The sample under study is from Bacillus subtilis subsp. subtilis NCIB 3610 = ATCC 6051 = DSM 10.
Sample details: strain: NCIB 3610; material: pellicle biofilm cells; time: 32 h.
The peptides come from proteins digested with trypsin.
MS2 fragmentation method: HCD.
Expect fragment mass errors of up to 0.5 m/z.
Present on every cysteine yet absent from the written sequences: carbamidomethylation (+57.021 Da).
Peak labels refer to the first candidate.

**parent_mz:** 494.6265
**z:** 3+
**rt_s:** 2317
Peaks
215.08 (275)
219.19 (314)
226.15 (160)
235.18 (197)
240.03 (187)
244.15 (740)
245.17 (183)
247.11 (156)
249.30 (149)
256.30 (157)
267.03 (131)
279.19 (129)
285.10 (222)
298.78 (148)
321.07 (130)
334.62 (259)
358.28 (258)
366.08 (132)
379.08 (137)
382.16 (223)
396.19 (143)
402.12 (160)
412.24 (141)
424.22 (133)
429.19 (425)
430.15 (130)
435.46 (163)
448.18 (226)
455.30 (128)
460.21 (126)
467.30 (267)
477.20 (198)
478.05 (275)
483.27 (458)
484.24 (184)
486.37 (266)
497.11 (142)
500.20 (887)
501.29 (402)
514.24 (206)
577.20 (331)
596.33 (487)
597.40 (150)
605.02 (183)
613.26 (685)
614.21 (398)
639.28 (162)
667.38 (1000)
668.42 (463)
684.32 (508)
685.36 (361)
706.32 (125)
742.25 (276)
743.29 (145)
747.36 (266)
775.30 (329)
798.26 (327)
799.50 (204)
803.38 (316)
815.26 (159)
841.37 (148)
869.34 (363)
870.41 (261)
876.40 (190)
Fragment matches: 244.15 -> y2 +PK, 358.28 -> y3 +N, 429.19 -> y4 +A, 215.08 -> y4²⁺, 500.20 -> y5 +A, 613.26 -> y6 +L, 684.32 -> y7 +A, 285.10 -> b2 +QR, 483.27 -> b4 +VV, 596.33 -> b5 +I, 298.78 -> b5²⁺, 667.38 -> b6 +A, 869.34 -> b8 +MA, 430.15 -> y4 M+1, 484.24 -> b4 M+1, 501.29 -> y5 M+1, 597.40 -> b5 M+1, 870.41 -> b8 M+1
Interpretation: QRVVIAMALAANPK
Chance of being right: 99%
Modified residues: none
Theoretical neutral mass: 1480.8548 Da
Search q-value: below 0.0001
Protein match: Oligopeptide transport ATP-binding protein OppD (oppD, P24136)
Measured neutral mass: 1480.858 Da